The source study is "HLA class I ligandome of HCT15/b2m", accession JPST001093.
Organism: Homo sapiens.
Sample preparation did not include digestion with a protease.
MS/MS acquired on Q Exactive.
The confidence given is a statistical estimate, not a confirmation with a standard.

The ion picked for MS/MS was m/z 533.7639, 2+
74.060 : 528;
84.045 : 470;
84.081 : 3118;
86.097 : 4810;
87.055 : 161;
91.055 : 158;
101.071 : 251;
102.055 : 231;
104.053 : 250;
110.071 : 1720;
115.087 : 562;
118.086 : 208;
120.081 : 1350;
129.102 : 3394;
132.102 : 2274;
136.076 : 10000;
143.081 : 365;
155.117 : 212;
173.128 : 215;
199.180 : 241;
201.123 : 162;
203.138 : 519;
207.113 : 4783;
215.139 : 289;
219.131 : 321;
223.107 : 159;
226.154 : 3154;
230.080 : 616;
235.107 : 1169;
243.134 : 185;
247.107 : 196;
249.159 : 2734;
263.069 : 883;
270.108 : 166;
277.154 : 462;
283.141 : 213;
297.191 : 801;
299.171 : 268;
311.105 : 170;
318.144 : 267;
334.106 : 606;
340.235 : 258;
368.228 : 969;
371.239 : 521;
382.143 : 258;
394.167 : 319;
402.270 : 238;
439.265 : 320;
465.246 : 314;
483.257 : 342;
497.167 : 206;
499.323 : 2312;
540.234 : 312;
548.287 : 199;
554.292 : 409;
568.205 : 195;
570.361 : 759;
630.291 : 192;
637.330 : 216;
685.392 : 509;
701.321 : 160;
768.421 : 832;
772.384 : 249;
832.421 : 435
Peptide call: AYM(ox)DAPKAAL (very strong, 99%)
Mods: oxidation on M3 | Elemental formula: C47H75N11O15S | Mass error: -3.0 ppm | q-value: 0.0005 | Residues the ladder does not order: A1-Y2, K7-A8
Peak annotations: [(84.081, "immonium K-NH3"), (86.097, "immonium L/I"), (104.053, "immonium M"), (115.087, "int. AA-CO"), (132.102, "y1"), (136.076, "immonium Y"), (143.081, "int. AA"), (203.138, "y2"), (207.113, "a2"), (226.154, "int. PK"), (235.107, "b2"), (263.069, "int. M(ox)D"), (297.191, "int. APK"), (311.105, "int. YM(ox)"), (318.144, "b3-CH4SO"), (334.106, "int. M(ox)DA"), (368.228, "int. APKA"), (382.143, "b3"), (402.270, "y4"), (497.167, "b4"), (499.323, "y5"), (568.205, "b5"), (570.361, "y6"), (685.392, "y7"), (768.421, "y8-CH4SO"), (832.421, "y8")]